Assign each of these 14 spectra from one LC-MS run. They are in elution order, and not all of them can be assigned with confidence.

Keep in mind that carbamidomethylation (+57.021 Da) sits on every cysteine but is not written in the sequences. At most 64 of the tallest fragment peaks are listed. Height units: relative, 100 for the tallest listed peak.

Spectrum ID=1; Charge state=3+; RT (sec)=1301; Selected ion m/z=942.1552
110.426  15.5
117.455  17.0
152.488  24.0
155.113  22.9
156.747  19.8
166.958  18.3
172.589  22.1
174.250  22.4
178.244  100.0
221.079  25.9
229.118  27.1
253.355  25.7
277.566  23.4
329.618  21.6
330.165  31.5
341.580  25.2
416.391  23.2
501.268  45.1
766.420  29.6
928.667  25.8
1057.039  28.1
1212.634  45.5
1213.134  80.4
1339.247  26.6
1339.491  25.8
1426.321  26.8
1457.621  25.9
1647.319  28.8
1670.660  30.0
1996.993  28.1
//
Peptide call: VETAPSKVEKPVEAESEKQEKPQEK [tentative, 60%]
Precursor neutral mass: 2823.444 Da
Annotated peaks: 1213.134 = y21^2 M+1; 1212.634 = y21^2; 501.268 = y4; 330.165 = b3; 229.118 = b2

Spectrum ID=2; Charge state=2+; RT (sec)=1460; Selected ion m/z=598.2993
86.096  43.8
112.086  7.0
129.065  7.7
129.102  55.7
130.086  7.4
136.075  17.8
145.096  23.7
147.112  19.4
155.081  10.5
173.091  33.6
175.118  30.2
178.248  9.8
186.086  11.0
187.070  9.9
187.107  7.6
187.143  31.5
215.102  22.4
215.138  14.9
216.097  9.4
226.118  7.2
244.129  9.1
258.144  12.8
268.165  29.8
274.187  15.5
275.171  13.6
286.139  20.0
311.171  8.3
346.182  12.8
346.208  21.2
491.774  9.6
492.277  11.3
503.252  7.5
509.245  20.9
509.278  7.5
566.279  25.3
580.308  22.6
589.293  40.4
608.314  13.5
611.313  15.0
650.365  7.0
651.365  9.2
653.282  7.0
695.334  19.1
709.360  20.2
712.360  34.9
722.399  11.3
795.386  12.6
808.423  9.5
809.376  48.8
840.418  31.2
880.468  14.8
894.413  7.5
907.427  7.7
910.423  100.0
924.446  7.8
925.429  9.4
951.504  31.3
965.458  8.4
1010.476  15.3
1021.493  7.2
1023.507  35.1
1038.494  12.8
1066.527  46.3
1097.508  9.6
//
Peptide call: ATITNDAYAQK [firm, 99%]
Modifications: none
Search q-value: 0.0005
Precursor neutral mass: 1194.584 Da
Annotated peaks: 910.423 = y8; 129.102 = y1-H2O; 809.376 = y7; 86.096 = imm. L/I; 589.293 = precursor-H2O^2; 1023.507 = y9; 173.091 = b2; 187.143 = int(TI-CO); 268.165 = b3-H2O; 145.096 = a2; 580.308 = y5; 346.208 = y3; 147.112 = y1; 695.334 = y6; 136.075 = imm. Y; 215.138 = int(TI); 275.171 = y2; 258.144 = y2-NH3; 155.081 = b2-H2O; 187.070 = int(DA); 216.097 = int(TN); 503.252 = y9-H2O^2; 130.086 = y1-NH3
Probably co-isolated: VDAAQTATYTR (2+, m/z 598.80): 175.118 = y1; 215.102 = b2; 286.139 = b3; 611.313 = y5; 712.360 = y6; 840.418 = y7

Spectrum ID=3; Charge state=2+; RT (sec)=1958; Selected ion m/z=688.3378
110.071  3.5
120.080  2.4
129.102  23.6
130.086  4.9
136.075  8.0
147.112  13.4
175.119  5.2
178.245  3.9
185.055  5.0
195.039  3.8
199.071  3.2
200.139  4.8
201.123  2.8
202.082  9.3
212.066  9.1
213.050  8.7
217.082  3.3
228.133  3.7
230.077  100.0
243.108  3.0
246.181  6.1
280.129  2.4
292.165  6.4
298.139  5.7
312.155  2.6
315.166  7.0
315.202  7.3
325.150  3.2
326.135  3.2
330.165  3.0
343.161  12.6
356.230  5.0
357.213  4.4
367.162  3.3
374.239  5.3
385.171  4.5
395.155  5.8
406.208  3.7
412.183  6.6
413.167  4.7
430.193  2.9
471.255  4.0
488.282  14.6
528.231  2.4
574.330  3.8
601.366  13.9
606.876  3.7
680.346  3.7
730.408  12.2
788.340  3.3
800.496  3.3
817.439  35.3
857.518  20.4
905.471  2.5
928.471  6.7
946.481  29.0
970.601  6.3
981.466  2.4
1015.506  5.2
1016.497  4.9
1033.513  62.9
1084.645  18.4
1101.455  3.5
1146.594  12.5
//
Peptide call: DNLSESELNQVK [firm, 99%]
Modifications: none
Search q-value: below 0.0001
Precursor neutral mass: 1374.661 Da
Annotated peaks: 230.077 = b2; 1033.513 = y9; 817.439 = y7; 946.481 = y8; 129.102 = y1-H2O; 488.282 = y4; 601.366 = y5; 147.112 = y1; 343.161 = b3; 1146.594 = y10; 730.408 = y6; 202.082 = a2; 212.066 = b2-H2O; 213.050 = b2-NH3; 315.166 = a3; 928.471 = y8-H2O; 412.183 = b4-H2O; 246.181 = y2; 374.239 = y3; 1015.506 = y9-H2O; 356.230 = y3-H2O; 1016.497 = y9-NH3; 130.086 = y1-NH3; 200.139 = int(NL-CO); 413.167 = b4-NH3; 357.213 = y3-NH3; 471.255 = y4-NH3; 228.133 = int(NL); 217.082 = int(SE); 325.150 = b3-H2O; 326.135 = b3-NH3; 199.071 = int(SE-H2O); 243.108 = int(NQ); 330.165 = int(LSE); 430.193 = b4; 201.123 = int(LS); 312.155 = int(LSE-H2O)
Probably co-isolated: YKNIGLLVTAQR (2+, m/z 688.41): 175.119 = y1; 292.165 = b2; 406.208 = b3; 574.330 = y5; 800.496 = y7; 857.518 = y8; 970.601 = y9; 1084.645 = y10

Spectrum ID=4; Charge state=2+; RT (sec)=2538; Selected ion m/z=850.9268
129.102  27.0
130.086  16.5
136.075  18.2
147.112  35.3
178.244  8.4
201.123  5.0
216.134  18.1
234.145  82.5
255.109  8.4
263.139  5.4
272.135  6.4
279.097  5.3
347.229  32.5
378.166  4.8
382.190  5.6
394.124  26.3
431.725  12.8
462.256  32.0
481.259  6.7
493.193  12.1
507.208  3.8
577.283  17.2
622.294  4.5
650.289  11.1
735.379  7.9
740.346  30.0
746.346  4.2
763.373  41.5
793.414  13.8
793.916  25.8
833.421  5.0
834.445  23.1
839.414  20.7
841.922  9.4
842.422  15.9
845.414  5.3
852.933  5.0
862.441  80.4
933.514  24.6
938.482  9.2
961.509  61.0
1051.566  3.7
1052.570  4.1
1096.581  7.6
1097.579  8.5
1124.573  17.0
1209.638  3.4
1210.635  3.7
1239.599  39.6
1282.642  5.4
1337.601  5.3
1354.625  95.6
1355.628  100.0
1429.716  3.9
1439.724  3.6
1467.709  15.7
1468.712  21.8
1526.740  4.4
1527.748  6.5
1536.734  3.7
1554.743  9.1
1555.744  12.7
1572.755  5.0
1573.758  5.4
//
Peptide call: DRGYSALVVYDDLSK [firm, 99%]
Modifications: none
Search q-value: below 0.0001
Precursor neutral mass: 1699.839 Da
Annotated peaks: 1355.628 = b12 M+1; 1354.625 = b12; 234.145 = y2; 862.441 = b8; 961.509 = b9; 763.373 = b7; 1239.599 = b11; 147.112 = y1; 347.229 = y3; 462.256 = y4; 740.346 = y6; 129.102 = y1-H2O; 394.124 = int(YDD); 793.916 = y14^2 M+1; 933.514 = a9; 834.445 = a8; 1468.712 = b13 M+1; 839.414 = y7; 136.075 = imm. Y; 216.134 = y2-H2O; 577.283 = y5; 1124.573 = b10; 130.086 = y1-NH3; 842.422 = precursor-NH3^2; 1467.709 = b13; 793.414 = y14^2; 431.725 = b8^2; 1555.744 = b14 M+1; 493.193 = int(VYDD); 650.289 = b6; 841.922 = precursor-H2O^2; 938.482 = y8; 1554.743 = b14; 1097.579 = a10 M+1; 255.109 = b2-NH3; 735.379 = a7; 1096.581 = a10; 481.259 = b9^2; 1527.748 = a14 M+1; 272.135 = b2; 382.190 = b7^2; 263.139 = int(VY); 1337.601 = b12-NH3; 279.097 = int(YD); 845.414 = b8-NH3; 201.123 = int(LS); 378.166 = int(VYD); 622.294 = a6; 1526.740 = a14; 746.346 = b7-NH3; 1052.570 = y9 M+1; 1429.716 = y13; 507.208 = int(YDDL); 1210.635 = y11 M+1; 1536.734 = b14-H2O; 1051.566 = y9; 1439.724 = a13; 1209.638 = y11

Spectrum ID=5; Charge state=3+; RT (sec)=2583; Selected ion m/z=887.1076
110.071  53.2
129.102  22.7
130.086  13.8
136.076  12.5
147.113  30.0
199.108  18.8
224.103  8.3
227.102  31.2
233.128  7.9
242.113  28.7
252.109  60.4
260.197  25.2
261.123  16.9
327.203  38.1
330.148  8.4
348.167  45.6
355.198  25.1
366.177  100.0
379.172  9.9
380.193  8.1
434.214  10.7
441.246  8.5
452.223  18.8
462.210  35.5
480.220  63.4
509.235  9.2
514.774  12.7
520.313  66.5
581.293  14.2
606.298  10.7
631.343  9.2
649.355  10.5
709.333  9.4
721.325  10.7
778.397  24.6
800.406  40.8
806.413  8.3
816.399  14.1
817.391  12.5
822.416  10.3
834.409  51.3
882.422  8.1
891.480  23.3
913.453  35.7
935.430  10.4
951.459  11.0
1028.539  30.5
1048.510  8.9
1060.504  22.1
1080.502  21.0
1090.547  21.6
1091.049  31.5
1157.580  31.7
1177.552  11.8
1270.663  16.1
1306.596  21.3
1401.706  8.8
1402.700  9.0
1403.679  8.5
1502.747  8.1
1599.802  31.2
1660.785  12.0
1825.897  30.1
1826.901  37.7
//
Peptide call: EVHNPSGLPEPTMIEHIEEPYIK [firm, 99%]
Modifications: none
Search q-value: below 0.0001
Precursor neutral mass: 2658.301 Da
Annotated peaks: 366.177 = b3; 520.313 = y4; 480.220 = b4; 252.109 = int(HN); 110.071 = imm. H; 834.409 = b8; 348.167 = b3-H2O; 800.406 = y13^2; 1826.901 = y15 M+1; 913.453 = y15^2; 462.210 = b4-H2O; 1091.049 = y19^2 M+1; 227.102 = int(PE); 1599.802 = y13; 1028.539 = y8; 1825.897 = y15; 147.113 = y1; 242.113 = int(PSG); 260.197 = y2; 355.198 = int(PSGL); 778.397 = y6; 891.480 = y7; 129.102 = y1-H2O; 1060.504 = b10; 1090.547 = y19^2; 199.108 = int(PT); 452.223 = a4; 261.123 = int(PY); 1270.663 = y10; 581.293 = int(PSGLPE); 130.086 = y1-NH3; 514.774 = y8^2; 136.076 = imm. Y; 721.325 = b7; 649.355 = y5; 709.333 = int(PTMIEH); 631.343 = y5-H2O; 509.235 = int(EHIE); 1402.700 = y11 M+1; 1401.706 = y11; 330.148 = int(PTM); 224.103 = int(PSG-H2O); 806.413 = a8; 380.193 = int(IEH); 233.128 = int(PY-CO)

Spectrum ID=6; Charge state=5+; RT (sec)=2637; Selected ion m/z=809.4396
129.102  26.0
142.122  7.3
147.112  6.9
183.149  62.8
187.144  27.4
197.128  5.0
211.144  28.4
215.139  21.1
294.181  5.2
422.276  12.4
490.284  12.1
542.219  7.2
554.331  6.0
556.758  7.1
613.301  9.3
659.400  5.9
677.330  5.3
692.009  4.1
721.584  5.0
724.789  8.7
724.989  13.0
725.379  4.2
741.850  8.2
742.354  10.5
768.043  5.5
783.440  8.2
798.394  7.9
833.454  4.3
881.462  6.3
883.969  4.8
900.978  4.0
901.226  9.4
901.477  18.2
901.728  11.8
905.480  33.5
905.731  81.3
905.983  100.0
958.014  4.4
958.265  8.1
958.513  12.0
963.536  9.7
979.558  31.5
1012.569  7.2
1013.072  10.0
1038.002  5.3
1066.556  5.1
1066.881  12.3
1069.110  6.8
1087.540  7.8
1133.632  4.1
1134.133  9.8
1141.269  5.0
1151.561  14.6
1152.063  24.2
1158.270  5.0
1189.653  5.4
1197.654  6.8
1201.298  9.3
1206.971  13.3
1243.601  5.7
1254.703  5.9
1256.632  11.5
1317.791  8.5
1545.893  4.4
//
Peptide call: ITPIPTNNDKHSAFLQEIVNHQVEPIKPVFVDFKK [good, 90%]
Modifications: none
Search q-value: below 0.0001
Precursor neutral mass: 4042.162 Da
Annotated peaks: 979.558 = y8; 187.144 = a2; 129.102 = y1-H2O; 215.139 = b2; 1206.971 = y31^3; 422.276 = y3; 490.284 = y8^2; 1013.072 = y17^2 M+1; 1134.133 = y19^2 M+1; 1317.791 = y11; 783.440 = y6; 1012.569 = y17^2; 542.219 = int(PTNND); 147.112 = y1; 1197.654 = y20^2; 1069.110 = y18^2; 554.331 = y9^2; 659.400 = y11^2; 294.181 = b3-H2O; 197.128 = b2-H2O; 1545.893 = y13; 833.454 = b8-H2O; 1133.632 = y19^2

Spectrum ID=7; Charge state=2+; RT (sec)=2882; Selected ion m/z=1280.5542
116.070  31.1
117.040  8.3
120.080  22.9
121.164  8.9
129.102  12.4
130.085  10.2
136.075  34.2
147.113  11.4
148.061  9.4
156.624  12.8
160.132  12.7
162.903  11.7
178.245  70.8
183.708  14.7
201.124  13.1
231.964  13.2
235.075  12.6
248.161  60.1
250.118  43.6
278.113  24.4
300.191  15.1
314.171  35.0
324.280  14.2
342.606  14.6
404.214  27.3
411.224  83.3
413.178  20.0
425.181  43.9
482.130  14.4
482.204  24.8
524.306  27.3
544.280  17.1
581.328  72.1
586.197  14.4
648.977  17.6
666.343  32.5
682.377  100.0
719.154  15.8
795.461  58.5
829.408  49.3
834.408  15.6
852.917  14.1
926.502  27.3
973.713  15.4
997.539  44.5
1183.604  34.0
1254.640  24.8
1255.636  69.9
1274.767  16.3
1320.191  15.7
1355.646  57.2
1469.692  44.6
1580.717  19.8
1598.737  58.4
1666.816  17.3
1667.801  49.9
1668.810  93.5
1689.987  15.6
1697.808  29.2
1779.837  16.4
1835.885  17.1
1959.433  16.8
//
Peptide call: NYFGM[Oxidation]SM[Oxidation]VENGDADAMITGLYTK [firm, 99%]
Modifications: oxidation on M5 and oxidation on M7
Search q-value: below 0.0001
Precursor neutral mass: 2559.094 Da
Annotated peaks: 682.377 = y6; 411.224 = y3; 581.328 = y5; 248.161 = y2; 795.461 = y7; 1598.737 = y15; 1355.646 = y13; 1469.692 = y14; 997.539 = y9; 425.181 = b3; 250.118 = a2; 136.075 = imm. Y; 1183.604 = y11; 1697.808 = y16; 524.306 = y4; 926.502 = y8; 482.204 = b4; 278.113 = b2; 120.080 = imm. F; 1580.717 = y15-H2O; 235.075 = int(M[Oxidation]S); 129.102 = y1-H2O; 147.113 = y1; 130.085 = y1-NH3

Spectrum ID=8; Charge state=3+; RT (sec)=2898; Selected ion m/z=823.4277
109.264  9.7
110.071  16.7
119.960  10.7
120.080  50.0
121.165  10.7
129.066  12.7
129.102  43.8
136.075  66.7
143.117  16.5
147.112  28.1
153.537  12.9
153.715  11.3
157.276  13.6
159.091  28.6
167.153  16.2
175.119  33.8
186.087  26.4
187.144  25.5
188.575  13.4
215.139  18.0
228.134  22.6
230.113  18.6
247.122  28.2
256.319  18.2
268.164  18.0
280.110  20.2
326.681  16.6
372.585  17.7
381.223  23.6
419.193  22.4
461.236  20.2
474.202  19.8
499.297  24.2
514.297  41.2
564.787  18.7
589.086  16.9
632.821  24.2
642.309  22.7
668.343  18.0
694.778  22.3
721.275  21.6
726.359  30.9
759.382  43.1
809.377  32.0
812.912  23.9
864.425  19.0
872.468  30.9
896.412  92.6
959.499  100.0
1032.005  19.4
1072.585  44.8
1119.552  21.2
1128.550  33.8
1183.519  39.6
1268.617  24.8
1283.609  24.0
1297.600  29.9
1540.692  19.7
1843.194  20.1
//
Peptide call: INTQGTQHFANALLSLNMPLER [good, 90%]
Modifications: none
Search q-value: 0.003
Precursor neutral mass: 2467.261 Da
Annotated peaks: 959.499 = y8; 120.080 = imm. F; 1072.585 = y9; 759.382 = y6; 514.297 = y4; 175.119 = y1; 872.468 = y7; 1283.609 = b12; 642.309 = b12^2; 228.134 = b2; 110.071 = imm. H

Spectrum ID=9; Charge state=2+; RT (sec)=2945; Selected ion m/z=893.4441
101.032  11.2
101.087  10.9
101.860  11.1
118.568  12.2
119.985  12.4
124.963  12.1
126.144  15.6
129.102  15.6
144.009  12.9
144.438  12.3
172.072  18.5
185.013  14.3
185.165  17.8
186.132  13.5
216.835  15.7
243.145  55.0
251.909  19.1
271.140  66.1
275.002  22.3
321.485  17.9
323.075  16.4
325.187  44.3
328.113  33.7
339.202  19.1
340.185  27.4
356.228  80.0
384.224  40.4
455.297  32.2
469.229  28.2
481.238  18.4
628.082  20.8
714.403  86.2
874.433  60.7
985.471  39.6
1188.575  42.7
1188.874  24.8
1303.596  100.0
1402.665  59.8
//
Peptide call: GGGVLVDWQCPLEEVK [good, 90%]
Modifications: only the fixed ones
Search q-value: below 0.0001
Precursor neutral mass: 1784.874 Da
Annotated peaks: 1303.596 = y10; 714.403 = y6; 356.228 = a5; 271.140 = b4; 874.433 = y7; 1402.665 = y11; 243.145 = a4; 1188.575 = y9; 384.224 = b5; 985.471 = y8-NH3; 469.229 = int(PLEE); 340.185 = int(PLE); 172.072 = b3; 129.102 = y1-H2O

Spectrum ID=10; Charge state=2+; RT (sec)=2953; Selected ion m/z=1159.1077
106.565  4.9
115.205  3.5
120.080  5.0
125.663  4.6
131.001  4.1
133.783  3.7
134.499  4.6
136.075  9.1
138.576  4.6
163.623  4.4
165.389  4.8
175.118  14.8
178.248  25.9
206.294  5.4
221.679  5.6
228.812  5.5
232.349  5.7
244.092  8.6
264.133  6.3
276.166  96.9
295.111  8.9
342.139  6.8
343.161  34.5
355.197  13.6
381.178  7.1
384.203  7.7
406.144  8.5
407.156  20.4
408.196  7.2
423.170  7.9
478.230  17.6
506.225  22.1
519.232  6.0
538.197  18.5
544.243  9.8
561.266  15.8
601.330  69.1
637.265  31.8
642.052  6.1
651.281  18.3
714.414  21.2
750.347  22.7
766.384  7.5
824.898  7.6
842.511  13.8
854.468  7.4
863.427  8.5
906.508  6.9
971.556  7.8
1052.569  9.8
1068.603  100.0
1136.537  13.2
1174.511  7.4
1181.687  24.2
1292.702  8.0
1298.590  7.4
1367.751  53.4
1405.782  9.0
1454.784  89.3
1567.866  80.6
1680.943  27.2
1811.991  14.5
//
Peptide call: VDQYMILSGEIPEKLPLDTR [firm, 99%]
Modifications: none
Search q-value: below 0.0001
Precursor neutral mass: 2316.201 Da
Annotated peaks: 1068.603 = y9; 276.166 = y2; 1454.784 = y13; 1567.866 = y14; 601.330 = y5; 1367.751 = y12; 343.161 = b3; 637.265 = b5; 1680.943 = y15; 1181.687 = y10; 750.347 = b6; 506.225 = b4; 714.414 = y6; 407.156 = int(DQY); 538.197 = int(DQYM); 478.230 = a4; 175.118 = y1; 1811.991 = y16; 842.511 = y7; 355.197 = int(PEK); 1136.537 = b10; 136.075 = imm. Y; 295.111 = int(YM); 244.092 = int(DQ); 863.427 = b7; 423.170 = int(QYM); 971.556 = y8; 408.196 = int(YMI); 906.508 = y16^2

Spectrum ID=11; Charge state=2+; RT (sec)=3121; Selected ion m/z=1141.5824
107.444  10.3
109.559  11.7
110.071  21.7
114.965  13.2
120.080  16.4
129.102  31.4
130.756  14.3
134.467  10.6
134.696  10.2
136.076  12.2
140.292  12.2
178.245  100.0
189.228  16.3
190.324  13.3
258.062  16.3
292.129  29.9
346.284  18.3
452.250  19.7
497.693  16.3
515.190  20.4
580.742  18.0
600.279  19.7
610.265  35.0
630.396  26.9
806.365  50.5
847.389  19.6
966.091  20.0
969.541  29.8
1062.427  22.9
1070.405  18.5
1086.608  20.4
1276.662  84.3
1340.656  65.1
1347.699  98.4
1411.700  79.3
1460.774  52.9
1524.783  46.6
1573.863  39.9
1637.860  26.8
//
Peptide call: GTMGNALLIAGSYGM[Oxidation]AGAAVLATR [tentative, 60%]
Precursor neutral mass: 2281.150 Da
Annotated peaks: 1347.699 = y15-CH4SO; 1276.662 = y14-CH4SO; 1411.700 = y15; 1340.656 = y14; 1524.783 = y16; 1573.863 = y17-CH4SO; 969.541 = y11-CH4SO; 630.396 = y6; 1637.860 = y17; 515.190 = b6-NH3; 136.076 = imm. Y

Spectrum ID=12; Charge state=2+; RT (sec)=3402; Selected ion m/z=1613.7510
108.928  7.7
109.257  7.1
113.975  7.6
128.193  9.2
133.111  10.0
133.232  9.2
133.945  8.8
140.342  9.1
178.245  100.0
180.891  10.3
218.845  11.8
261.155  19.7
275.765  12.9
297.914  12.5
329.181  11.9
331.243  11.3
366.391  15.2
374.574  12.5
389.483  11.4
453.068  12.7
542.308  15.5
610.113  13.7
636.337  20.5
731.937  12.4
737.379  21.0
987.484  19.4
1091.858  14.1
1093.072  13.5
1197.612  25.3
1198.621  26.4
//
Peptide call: FANTENQEYFDNLINSEPLSYTFIDNK [tentative, 40%] or FANTENQQYFDNLINSEPLSYTFIDNK isolated at M+1 [speculative, 20%]
Precursor neutral mass: 3225.487 Da
Annotated peaks for the leading candidate: 1198.621 = y10 M+1; 1197.612 = y10; 737.379 = y6; 636.337 = y5; 261.155 = y2; 987.484 = y8

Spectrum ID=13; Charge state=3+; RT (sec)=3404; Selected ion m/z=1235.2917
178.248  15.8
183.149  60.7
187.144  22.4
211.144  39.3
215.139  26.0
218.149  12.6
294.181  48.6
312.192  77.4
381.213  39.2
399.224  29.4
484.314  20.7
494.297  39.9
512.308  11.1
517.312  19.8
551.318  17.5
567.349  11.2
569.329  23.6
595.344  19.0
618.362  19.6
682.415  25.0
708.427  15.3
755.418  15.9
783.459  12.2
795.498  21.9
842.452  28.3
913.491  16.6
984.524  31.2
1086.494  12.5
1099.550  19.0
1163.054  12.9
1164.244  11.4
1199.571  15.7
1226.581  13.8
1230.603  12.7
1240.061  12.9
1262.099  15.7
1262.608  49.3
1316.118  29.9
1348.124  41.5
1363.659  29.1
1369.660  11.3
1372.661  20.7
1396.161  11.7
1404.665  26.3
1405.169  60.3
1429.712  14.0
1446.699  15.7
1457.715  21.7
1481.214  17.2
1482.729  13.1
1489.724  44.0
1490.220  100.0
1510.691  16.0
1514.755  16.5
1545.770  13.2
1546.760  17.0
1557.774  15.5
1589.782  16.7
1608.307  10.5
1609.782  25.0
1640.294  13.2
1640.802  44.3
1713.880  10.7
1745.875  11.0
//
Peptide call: LTPITSIGIIGDAAGGWDKDIVM[Oxidation]TYDAASHTWIAK [firm, 99%]
Modifications: oxidation on M23
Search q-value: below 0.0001
Precursor neutral mass: 3702.853 Da
Annotated peaks: 1490.220 = y28^2 M+1; 312.192 = b3; 183.149 = int(PI-CO); 1405.169 = y26^2 M+1; 1262.608 = y11; 294.181 = b3-H2O; 1640.802 = y31^2 M+1; 1489.724 = y28^2; 1348.124 = y25^2; 211.144 = int(PI); 984.524 = y9; 1316.118 = y25-CH4SO^2; 399.224 = int(PITS); 1363.659 = y12; 842.452 = y7; 1404.665 = y26^2; 215.139 = b2; 569.329 = int(PITSIG); 187.144 = a2; 1457.715 = y28-CH4SO^2; 1372.661 = y26-CH4SO^2; 517.312 = y4; 618.362 = y5; 595.344 = b6-H2O; 1099.550 = y10; 1481.214 = y28-NH3^2; 1546.760 = y14-CH4SO M+1; 1589.782 = y30^2; 913.491 = y8; 1510.691 = y13; 755.418 = y6; 1446.699 = y13-CH4SO; 1262.099 = y23^2; 1557.774 = y30-CH4SO^2; 708.427 = b7-H2O; 1226.581 = y22^2; 1640.294 = y31^2; 1545.770 = y14-CH4SO; 218.149 = y2; 783.459 = b8; 1396.161 = y26-NH3^2; 512.308 = int(PITSI); 1608.307 = y31-CH4SO^2

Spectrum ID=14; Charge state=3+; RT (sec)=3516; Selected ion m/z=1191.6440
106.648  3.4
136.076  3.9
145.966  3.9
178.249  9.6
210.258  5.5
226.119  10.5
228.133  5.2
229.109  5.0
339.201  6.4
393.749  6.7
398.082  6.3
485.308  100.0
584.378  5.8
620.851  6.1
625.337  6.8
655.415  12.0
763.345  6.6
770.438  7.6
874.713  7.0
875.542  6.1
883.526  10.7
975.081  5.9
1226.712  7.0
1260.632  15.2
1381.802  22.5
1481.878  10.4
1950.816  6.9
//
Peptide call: ILATGGTIAGVSASATSSAYGAGQVGVQTLIDAVPQIK [tentative, 60%]
Precursor neutral mass: 3571.910 Da
Annotated peaks: 485.308 = y4; 1381.802 = y13; 655.415 = y6; 883.526 = y8; 226.119 = int(PQ); 770.438 = y7; 339.201 = int(PQI); 584.378 = y5; 228.133 = int(QV); 136.076 = imm. Y

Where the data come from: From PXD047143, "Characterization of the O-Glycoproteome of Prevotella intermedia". The sample originates from Prevotella intermedia ATCC 25611 = DSM 20706. Experimental condition: strain: ATCC 25611. Protease: trypsin. Recorded on Orbitrap Fusion Lumos.